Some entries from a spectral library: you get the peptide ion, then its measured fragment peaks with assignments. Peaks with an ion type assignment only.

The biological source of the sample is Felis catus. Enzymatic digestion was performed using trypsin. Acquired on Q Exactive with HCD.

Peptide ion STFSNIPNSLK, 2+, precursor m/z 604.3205
120.08: 100 immonium F / 129.10: 33 y1-H2O / 130.09: 6 y1-NH3 / 147.11: 10 y1 / 161.09: 23 a2 / 171.08: 10 b2-H2O / 189.09: 23 b2 / 202.08: 4 int SN / 207.11: 10 int FS-CO / 212.10: 5 int PN /
221.13: 6 int TF-CO / 235.11: 9 int FS / 249.12: 4 int TF / 260.20: 4 y2 / 281.12: 4 int PNS-H2O / 299.13: 9 int PNS / 315.17: 3 int SNI / 318.15: 20 b3-H2O / 331.14: 3 int FSN-H2O / 347.23: 8 y3 /
349.15: 9 int FSN / 412.22: 7 int SNIP / 461.27: 5 y4 / 519.22: 3 b5-H2O / 540.31: 5 y5-H2O / 541.30: 6 y5-NH3 / 558.32: 94 y5 / 671.41: 15 y6 / 785.45: 14 y7 / 855.46: 3 y8-NH3 /
872.48: 33 y8 / 1019.55: 17 y9
Reliability: 0.99

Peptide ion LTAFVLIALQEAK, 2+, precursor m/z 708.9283
101.07: 14 immonium Q / 120.08: 52 immonium F / 129.10: 28 y1-H2O / 130.09: 7 y1-NH3 / 147.11: 21 y1 / 173.09: 7 int TA / 185.16: 5 int VL-CO / 187.14: 49 a2 / 191.12: 24 int AF-CO / 197.13: 81 b2-H2O /
199.18: 6 int LI-CO / 213.16: 6 int VL / 215.14: 44 b2 / 218.15: 19 y2 / 219.11: 20 int AF / 219.15: 7 int FV-CO / 227.18: 6 int LI / 242.15: 7 int LQ / 247.14: 15 int FV / 268.17: 100 b3-H2O /
286.18: 18 b3 / 298.21: 6 int LIA / 318.18: 33 int AFV / 320.16: 26 int TAF / 329.18: 8 y3-H2O / 347.19: 18 y3 / 405.25: 34 a4 / 419.23: 20 int TAFV / 431.27: 18 int AFVL / 433.25: 8 b4 /
442.23: 7 int ALQE / 457.24: 7 y4-H2O / 458.23: 8 y4-NH3 / 475.25: 26 y4 / 514.30: 14 b5-H2O / 532.31: 13 b5 / 571.30: 5 y5-NH3 / 588.33: 35 y5 / 659.37: 85 y6 / 772.46: 81 y7 /
885.54: 98 y8 / 984.61: 56 y9 / 1131.67: 23 y10 / 1202.71: 21 y11
Reliability: 0.99

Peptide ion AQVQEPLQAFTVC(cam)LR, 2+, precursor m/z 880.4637
101.07: 7 immonium Q / 120.08: 9 immonium F / 172.11: 3 a2 / 175.12: 10 y1 / 183.08: 23 b2-NH3 / 183.15: 6 int PL-CO / 200.10: 97 b2 / 200.14: 3 int QV-CO / 211.14: 4 int PL / 228.13: 26 int QV /
240.10: 5 int QE-H2O / 258.11: 21 int QE / 288.20: 4 y2 / 299.17: 23 b3 / 339.16: 4 int VQE-H2O / 339.20: 11 int PLQ / 356.19: 4 int QVQ / 357.18: 20 int VQE / 410.20: 4 b4-NH3 / 427.23: 6 b4 /
448.23: 16 y3 / 539.25: 5 b5-NH3 / 547.30: 7 y4 / 556.27: 12 b5 / 602.83: 7 y10^2 / 648.35: 15 y5 / 722.37: 5 y12-H2O^2 / 795.42: 18 y6 / 866.45: 18 y7 / 977.48: 3 y8-NH3 /
994.51: 13 y8 / 1107.59: 5 y9 / 1204.65: 100 y10 / 1333.69: 23 y11 / 1444.73: 3 y12-NH3 / 1461.76: 11 y12
Reliability: 0.99

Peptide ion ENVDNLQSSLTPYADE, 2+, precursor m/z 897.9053
130.05: 4 y1-H2O / 136.08: 16 immonium Y / 148.06: 26 y1 / 171.11: 4 int TP-CO / 187.07: 8 int AD / 199.11: 4 int TP / 207.11: 3 int YA-CO / 226.08: 6 b2-H2O / 230.08: 4 int DN / 233.13: 47 int PY-CO /
235.11: 3 int YA / 244.09: 10 b2 / 245.08: 7 y2-H2O / 261.12: 46 int PY / 263.09: 30 y2 / 325.15: 8 b3-H2O / 329.15: 4 int NVD / 332.16: 33 int PYA / 334.12: 12 y3 / 343.16: 6 b3 /
350.14: 7 int YAD / 362.17: 5 int TPY / 433.21: 7 int TPYA / 440.18: 3 b4-H2O / 447.19: 38 int PYAD / 471.22: 3 int DNLQ / 497.19: 9 y4 / 554.22: 5 b5-H2O / 555.21: 6 b5-NH3 / 572.23: 4 b5 /
576.23: 6 y5-H2O / 594.24: 100 y5 / 667.30: 15 b6-H2O / 668.29: 11 b6-NH3 / 685.32: 12 b6 / 695.29: 23 y6 / 796.35: 6 b7-NH3 / 813.38: 5 b7 / 883.38: 3 b8-NH3 / 1183.56: 4 b11-H2O /
1184.56: 5 b11-H2O 13C
Reliability: 0.99

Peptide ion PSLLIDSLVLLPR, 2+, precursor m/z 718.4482
167.08: 42 b2-H2O / 175.12: 11 y1 / 183.11: 14 int SL-H2O / 185.09: 54 b2 / 201.12: 15 int SL / 229.12: 16 int ID / 255.14: 12 y2-NH3 / 272.17: 18 y2 / 280.17: 73 b3-H2O / 298.18: 100 b3 /
383.26: 42 a4 / 385.26: 18 y3 / 411.26: 48 b4 / 498.34: 14 y4 / 597.41: 21 y5 / 797.52: 53 y7 / 912.55: 79 y8 / 1025.64: 86 y9 / 1138.73: 31 y10
Reliability: 0.99